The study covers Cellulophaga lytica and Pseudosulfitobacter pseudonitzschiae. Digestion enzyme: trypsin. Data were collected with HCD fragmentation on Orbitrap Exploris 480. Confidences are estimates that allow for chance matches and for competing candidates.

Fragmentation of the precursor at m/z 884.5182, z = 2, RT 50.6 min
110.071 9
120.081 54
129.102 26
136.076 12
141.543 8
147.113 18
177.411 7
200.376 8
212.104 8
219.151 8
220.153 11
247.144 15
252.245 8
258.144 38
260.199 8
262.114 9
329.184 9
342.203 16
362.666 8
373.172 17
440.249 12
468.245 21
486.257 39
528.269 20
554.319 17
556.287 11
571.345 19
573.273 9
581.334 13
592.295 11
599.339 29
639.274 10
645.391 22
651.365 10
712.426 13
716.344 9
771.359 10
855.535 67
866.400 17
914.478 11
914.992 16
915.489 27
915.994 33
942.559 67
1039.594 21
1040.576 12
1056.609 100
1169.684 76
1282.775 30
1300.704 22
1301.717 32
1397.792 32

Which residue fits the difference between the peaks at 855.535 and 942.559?
The gap is 87.024, which matches serine (S), residue mass 87.032.

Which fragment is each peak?
y1-H2O (129.102), y1 (147.113), b3 (258.144), y2 (260.199), internal-SQI (329.184), internal-LLD (342.203), b5-H2O (468.245), b5 (486.257), y5-NH3 (571.345), b6-H2O (581.334), b6 (599.339), y6 (645.391), b7 (712.426), y8 (855.535), y9 (942.559), y10-NH3 (1039.594), y10 (1056.609), y11 (1169.684), y12 (1282.775), y13 (1397.792)

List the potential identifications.
* SGLLDLLNSPIGSQIIK [99%]

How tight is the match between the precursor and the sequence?
The theoretical m/z is 884.5144, which gives an error of +4.3 ppm.